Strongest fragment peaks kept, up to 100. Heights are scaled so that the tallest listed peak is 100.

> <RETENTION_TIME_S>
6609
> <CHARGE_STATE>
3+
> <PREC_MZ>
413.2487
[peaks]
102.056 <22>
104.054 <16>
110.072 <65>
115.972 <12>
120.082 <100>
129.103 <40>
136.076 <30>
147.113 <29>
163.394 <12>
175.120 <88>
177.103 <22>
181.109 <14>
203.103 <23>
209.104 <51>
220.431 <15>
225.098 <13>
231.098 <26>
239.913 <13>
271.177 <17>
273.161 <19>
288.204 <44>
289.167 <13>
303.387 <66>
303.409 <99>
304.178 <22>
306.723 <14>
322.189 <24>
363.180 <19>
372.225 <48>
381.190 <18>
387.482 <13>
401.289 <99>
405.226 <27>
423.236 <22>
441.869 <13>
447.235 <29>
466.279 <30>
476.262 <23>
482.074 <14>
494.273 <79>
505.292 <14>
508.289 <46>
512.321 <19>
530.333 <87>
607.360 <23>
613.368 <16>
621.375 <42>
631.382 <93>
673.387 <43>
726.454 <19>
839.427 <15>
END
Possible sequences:
- HAITALTEILR | 99%
Calculated mass: 1236.7190 Da
Bond coverage: 9 of 10
Protein: GH01837p (FOHSDR, Q9VDC0)
Species: Drosophila melanogaster
Precursor neutral mass: 1236.724 Da
Order not shown by the fragments: H1-A2
Matched peaks:
  102.056 immonium E
  110.072 immonium H
  175.120 y1+
  181.109 a2+
  203.103 internal TE-CO
  209.104 b2+
  231.098 internal TE
  271.177 y2-NH3+
  288.204 y2+
  322.189 b3+
  401.289 y3+
  405.226 b4-H2O+
  423.236 b4+
  466.279 a5+
  476.262 b5-H2O+
  494.273 b5+
  512.321 y4-H2O+
  530.333 y4+
  607.360 b6+
  613.368 y5-H2O+
  631.382 y5+
  726.454 y6-H2O+

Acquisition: The material is from Drosophila melanogaster. Peptides were produced with trypsin as the protease. The fragmentation method was HCD.